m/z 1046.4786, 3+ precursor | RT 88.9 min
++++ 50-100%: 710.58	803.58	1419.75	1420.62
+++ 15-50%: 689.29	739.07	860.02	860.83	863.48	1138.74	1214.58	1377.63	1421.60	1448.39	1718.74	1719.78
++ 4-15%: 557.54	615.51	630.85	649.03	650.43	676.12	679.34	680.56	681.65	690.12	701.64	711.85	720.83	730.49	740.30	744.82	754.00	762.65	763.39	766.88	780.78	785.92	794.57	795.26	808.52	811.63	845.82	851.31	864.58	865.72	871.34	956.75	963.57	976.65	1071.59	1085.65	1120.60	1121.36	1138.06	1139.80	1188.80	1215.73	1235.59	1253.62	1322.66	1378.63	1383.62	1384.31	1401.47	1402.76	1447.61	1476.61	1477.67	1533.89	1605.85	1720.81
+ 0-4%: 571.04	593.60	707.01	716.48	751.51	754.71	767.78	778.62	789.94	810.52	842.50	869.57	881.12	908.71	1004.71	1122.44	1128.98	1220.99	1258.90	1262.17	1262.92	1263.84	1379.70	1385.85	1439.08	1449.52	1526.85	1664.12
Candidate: SGYFDETREEYVEIPSDSGITFNEQPK
Reliability: 99%
Could also be: none close
Chemical formula: C138H201N33O51
Calculated mass: 3136.4149 Da
Backbone bonds with an ion: 13 of 26
Neutral mass: 3136.414 Da
Order not shown by the fragments: S1-E9, S18-G19, N23-K27
Fragment matches:
m/z 615.51: y(5)
m/z 680.56: b(11)-H2O++
m/z 689.29: b(11)++
m/z 710.58: y(13)++
m/z 739.07: b(12)++
m/z 762.65: y(6)
m/z 794.57: b(13)-H2O++
m/z 803.58: b(13)++
m/z 860.02: b(14)++
m/z 863.48: y(7)
m/z 864.58: y(7) M+1
m/z 881.12: y(16)++
m/z 976.65: y(8)
m/z 1085.65: b(9)
m/z 1120.60: y(10)
m/z 1214.58: b(10)
m/z 1215.73: b(10) M+1
m/z 1235.59: y(11)
m/z 1262.17: b(22)++
m/z 1322.66: y(12)
m/z 1377.63: b(11)
m/z 1378.63: b(11) M+1
m/z 1419.75: y(13)
m/z 1420.62: y(13) M+1
m/z 1476.61: b(12)
m/z 1477.67: b(12) M+1
m/z 1605.85: b(13)
m/z 1718.74: b(14)
m/z 1719.78: b(14) M+1

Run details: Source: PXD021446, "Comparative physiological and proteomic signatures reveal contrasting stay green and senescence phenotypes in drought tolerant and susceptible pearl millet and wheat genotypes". Species in the dataset: Triticum aestivum and [Pennisetum] glaucum subsp. monodii. Recorded for this sample: extract: total protein, SDS-PAGE pre-fractionated, in-gel tryptic digest. Proteolytic enzyme: trypsin. Fragmentation was carried out by CID, with LTQ Orbitrap Elite as the instrument. Fragment masses are of low resolution, good to about 0.5 m/z.